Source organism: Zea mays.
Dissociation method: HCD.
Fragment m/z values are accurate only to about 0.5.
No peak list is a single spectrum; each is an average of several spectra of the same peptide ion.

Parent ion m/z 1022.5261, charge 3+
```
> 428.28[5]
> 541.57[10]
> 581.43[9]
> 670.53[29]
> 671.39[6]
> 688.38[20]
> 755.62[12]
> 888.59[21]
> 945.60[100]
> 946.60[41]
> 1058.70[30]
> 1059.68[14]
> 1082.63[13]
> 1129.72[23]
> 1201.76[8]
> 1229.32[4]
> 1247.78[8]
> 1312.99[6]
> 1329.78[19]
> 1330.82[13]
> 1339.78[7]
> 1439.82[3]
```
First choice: TAEEQEPLLAADAVAGAVEAALGEVETAALR - fairly high, 90%
Cleavages seen: 9 of 30
Order not shown by the fragments: T1-E6, P7-A10, A11-A13, V14-A15, G16-V18, E19-A20, E24-R31
Ions assigned: b13(2+) 670.53; b6 688.38; b15(2+) 755.62; y8 888.59; y9 945.60; y9 isotope 946.60; y10 1058.70; y10 isotope 1059.68; b10 1082.63; y11 1129.72; y13 1329.78; y13 isotope 1330.82; b13 1339.78